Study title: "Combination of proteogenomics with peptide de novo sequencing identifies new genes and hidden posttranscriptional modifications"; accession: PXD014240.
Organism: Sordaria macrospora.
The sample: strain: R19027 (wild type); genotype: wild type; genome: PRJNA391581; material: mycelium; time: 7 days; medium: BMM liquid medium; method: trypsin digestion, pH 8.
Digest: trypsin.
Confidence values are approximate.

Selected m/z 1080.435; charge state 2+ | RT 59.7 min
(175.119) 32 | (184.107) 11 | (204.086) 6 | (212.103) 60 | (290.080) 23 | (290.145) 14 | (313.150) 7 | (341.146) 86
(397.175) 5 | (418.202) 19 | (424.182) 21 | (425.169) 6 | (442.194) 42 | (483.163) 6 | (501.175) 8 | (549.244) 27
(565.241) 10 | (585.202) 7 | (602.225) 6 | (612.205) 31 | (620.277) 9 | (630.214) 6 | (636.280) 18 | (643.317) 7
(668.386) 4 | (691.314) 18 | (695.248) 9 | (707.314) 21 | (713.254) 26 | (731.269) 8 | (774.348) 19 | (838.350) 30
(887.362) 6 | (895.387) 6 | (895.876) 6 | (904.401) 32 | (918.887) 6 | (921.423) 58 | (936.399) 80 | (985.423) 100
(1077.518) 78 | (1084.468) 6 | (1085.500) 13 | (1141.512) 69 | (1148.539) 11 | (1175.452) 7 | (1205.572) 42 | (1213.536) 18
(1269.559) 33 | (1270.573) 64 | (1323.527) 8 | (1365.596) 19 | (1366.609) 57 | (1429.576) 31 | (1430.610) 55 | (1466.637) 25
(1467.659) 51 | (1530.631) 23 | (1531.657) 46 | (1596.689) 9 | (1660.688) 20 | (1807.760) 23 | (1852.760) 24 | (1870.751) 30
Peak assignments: 175.119 [y1], 290.080 [b2], 290.145 [y2], 341.146 [int(PNE)], 418.202 [y3], 442.194 [int(PNET)], 483.163 [b4-H2O], 501.175 [b4], 549.244 [y4], 602.225 [a5], 612.205 [b5-H2O], 620.277 [y5], 630.214 [b5], 691.314 [y6], 713.254 [b6-H2O], 731.269 [b6], 838.350 [y7], 887.362 [y16++], 921.423 [y8-CH4SO], 985.423 [y8], 1077.518 [y10-CH4SO], 1141.512 [y10], 1175.452 [b11], 1205.572 [y12-CH4SO], 1269.559 [y12], 1365.596 [y13-CH4SO], 1429.576 [y13], 1530.631 [y14], 1852.760 [y17-H2O], 1870.751 [b17]
ID: EC[Carbamidomethyl]PNETC[Carbamidomethyl]GAGVFM[Oxidation]AAMQDR (toss-up); EC[Carbamidomethyl]PNETC[Carbamidomethyl]GAGVFMAAM[Oxidation]QDR (toss-up)
Localization is not certain.
Protein's organism: Sordaria macrospora